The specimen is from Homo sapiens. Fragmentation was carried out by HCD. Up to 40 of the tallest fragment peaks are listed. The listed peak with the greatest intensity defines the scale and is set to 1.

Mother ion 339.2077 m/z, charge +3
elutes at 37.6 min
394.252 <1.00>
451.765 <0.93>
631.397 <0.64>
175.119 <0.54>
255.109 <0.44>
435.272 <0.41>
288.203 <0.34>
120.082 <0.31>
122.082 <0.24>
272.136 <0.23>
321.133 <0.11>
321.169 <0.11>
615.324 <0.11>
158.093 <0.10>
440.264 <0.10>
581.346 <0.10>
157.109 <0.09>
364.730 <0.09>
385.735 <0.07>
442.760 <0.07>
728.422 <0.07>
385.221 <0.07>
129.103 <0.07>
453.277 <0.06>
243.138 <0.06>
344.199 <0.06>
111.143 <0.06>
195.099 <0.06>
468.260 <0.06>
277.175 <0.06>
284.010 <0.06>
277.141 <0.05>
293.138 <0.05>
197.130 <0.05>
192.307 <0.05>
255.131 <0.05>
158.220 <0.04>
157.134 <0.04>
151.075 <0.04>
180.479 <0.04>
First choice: LDRPVFLR
Chance of being right: 99%
Close rivals: none
Elemental formula: C47H78N14O11
Monoisotopic mass: 1014.5974 Da
Share of listed intensity explained: 72%
Bond coverage: 6 of 7
Protein: Parafibromin (CDC73, Q6P1J9)
Order taken from the database: P4-V5
Ion assignments: 175.119 = y1, 288.203 = y2, 435.272 = y3, 631.397 = y5, 394.252 = y6^2, 451.765 = y7^2, 385.221 = b3, 581.346 = b5, 728.422 = b6, 157.109 = y1-18, 158.093 = y1-17, 385.735 = y6-17^2, 442.760 = y7-18^2, 197.130 = internal PV, 272.136 = internal DR, 344.199 = internal PVF, 468.260 = internal DRPV, 120.082 = Imm-F